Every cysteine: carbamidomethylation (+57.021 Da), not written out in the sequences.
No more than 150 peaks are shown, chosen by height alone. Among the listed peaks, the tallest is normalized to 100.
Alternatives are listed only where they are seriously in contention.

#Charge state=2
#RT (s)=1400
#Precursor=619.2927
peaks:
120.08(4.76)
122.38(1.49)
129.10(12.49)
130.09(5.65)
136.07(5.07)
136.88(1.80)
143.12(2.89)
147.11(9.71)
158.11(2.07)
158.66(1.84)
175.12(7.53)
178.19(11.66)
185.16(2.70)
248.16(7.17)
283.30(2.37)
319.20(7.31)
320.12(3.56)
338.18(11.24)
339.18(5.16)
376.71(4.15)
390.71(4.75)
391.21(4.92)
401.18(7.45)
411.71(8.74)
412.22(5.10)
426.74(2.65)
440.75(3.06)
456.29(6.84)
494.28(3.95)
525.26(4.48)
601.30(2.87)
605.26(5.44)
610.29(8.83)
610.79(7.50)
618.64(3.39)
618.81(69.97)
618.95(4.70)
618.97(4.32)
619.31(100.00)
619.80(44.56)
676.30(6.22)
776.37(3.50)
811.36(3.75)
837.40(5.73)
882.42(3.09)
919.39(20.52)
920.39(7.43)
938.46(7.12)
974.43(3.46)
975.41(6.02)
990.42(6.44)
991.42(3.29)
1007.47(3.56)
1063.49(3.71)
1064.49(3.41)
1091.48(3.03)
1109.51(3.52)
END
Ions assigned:
147.11  y1
248.16  y2
319.20  y3
837.40  y8
401.18  b3
605.26  b5
676.30  b6
919.39  b8
990.42  b9
1091.48  b10
129.10  y1-18
130.09  y1-17
610.29  precursor-18^2
320.12  internal DFG
120.08  imm. F
610.79  precursor-18^2 13C
920.39  b8 13C
Leading candidate: REDFGAQDATK [99%]
PTMs: none
Molecular formula: C51H80N16O20
Theoretical neutral mass: 1236.5735 Da
Share of listed intensity explained: 25%
Bond coverage: 6 of 10
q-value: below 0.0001
Source protein: GPI ethanolamine phosphate transferase 1 (PIGN, O95427)
Neutral mass: 1236.571 Da
Residues whose order the peaks leave open: R1-D3, F4-G5, Q7-D8

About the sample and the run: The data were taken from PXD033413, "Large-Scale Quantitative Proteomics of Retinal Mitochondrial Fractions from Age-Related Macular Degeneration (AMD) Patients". This sample is of Homo sapiens origin. Recorded for this sample: material: retinal pigment epithelium, organelle-enriched fraction; clinical group: early AMD (Minnesota Grading System stage 2). The digest was prepared with trypsin. Data acquired on Orbitrap Fusion Lumos.